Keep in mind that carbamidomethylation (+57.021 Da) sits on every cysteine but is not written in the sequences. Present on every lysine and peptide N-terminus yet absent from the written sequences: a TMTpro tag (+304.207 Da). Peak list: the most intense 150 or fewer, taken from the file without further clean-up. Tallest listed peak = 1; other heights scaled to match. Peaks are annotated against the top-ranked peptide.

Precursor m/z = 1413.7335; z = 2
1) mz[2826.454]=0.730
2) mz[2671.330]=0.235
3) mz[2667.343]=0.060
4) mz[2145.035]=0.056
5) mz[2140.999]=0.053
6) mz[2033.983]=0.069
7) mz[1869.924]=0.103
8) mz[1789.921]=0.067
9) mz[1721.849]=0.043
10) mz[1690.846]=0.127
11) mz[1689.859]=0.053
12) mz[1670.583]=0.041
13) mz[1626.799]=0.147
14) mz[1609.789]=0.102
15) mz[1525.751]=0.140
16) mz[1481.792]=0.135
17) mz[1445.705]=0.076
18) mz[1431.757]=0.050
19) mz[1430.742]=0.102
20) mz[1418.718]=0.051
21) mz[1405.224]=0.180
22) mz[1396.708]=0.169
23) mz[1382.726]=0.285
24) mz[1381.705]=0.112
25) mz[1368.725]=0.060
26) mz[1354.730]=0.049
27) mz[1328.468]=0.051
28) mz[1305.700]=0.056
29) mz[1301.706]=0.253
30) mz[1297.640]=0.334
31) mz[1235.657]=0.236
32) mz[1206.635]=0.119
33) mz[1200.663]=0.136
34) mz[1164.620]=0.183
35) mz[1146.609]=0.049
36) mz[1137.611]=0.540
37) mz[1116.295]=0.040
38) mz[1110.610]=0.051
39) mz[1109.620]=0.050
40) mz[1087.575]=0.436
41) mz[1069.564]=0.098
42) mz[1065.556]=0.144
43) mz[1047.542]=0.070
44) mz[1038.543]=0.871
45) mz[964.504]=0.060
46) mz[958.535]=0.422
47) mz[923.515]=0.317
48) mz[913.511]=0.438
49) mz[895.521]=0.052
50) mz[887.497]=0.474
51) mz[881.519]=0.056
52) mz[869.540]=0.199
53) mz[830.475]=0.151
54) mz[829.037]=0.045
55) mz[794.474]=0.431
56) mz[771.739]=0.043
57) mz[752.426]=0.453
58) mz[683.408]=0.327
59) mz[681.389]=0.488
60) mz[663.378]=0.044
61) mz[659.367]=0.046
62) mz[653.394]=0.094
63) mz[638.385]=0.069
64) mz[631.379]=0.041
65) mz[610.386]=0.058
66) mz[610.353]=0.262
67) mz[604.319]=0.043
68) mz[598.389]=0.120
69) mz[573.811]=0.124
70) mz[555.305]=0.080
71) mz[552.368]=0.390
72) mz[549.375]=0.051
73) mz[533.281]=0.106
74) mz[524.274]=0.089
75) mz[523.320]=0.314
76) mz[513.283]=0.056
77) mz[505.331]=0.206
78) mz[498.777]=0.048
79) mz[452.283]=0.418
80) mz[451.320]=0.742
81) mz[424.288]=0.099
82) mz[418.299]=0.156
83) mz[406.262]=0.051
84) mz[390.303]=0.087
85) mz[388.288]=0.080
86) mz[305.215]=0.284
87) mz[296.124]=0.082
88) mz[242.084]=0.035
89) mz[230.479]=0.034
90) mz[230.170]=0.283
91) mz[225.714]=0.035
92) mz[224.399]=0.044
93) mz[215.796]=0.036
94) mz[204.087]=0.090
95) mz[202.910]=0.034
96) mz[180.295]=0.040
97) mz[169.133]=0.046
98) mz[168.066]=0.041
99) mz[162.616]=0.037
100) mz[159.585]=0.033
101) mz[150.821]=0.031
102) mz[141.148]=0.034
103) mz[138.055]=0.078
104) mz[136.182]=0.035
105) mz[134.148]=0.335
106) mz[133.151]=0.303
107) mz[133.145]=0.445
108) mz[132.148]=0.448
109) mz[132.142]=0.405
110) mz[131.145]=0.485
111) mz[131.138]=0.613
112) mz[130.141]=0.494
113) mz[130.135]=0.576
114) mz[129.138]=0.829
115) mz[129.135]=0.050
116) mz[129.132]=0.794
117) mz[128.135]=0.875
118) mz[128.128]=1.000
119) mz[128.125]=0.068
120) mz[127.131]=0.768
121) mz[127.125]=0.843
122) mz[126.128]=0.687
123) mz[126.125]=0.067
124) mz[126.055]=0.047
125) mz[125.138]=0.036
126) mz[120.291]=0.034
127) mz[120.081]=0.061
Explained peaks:
451.320	y1 +K
552.368	y2 +T
683.408	y3 +M
830.475	y4 +F
887.497	y5 +G
958.535	y6 +A
1087.575	y7 +E
1200.663	y8 +I
1301.706	y9 +T
1430.742	y10 +E
1689.859	y12 +CV
452.283	b1 +F
523.320	b2 +A
610.353	b3 +S
681.389	b4 +A
794.474	b5 +L
923.515	b6 +E
1038.543	b7 +D
1137.611	b8 +V
1297.640	b9 +C
1396.708	b10 +V
1525.751	b11 +E
1626.799	b12 +T
1069.564	y7-H2O
663.378	b4-H2O
424.288	a1
653.394	a4
895.521	a6
1109.620	a8
1368.725	a10
1405.224	prec-NH3(2+)
2826.454	prec
120.081	imm(F)
305.215	cleaved tag
126.125	tag reporter
126.128	tag reporter
127.125	tag reporter
127.131	tag reporter
128.125	tag reporter
128.128	tag reporter
128.135	tag reporter
129.132	tag reporter
129.135	tag reporter
129.138	tag reporter
130.135	tag reporter
130.141	tag reporter
131.138	tag reporter
131.145	tag reporter
132.142	tag reporter
132.148	tag reporter
133.145	tag reporter
133.151	tag reporter
134.148	tag reporter
1110.610	a8 M+1
1431.757	y10 M+1
ID: FASALEDVCVETIEAGFMTK
ID confidence: 99%
Modifications: only the fixed ones | Elemental formula: C113[13C]14H202N24[15N]4O39S2 | Error: +1.7 ppm | Protein: Isocitrate dehydrogenase [NADP] (IDH1, A0A9F2QTM8) | Protein positions: 355-374 | Order not fixed by the main ion series: none

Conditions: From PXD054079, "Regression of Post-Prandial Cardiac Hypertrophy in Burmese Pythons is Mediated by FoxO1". The sample was sourced from Python bivittatus. Recorded for this sample: material: heart ventricle tissue; mixed: pooled feeding timepoints (TMT multiplex). For digestion, trypsin was used. The mass spectrometer used for acquisition was Q Exactive HF-X. The software merged each recognised isotope cluster into one peak at charge 1.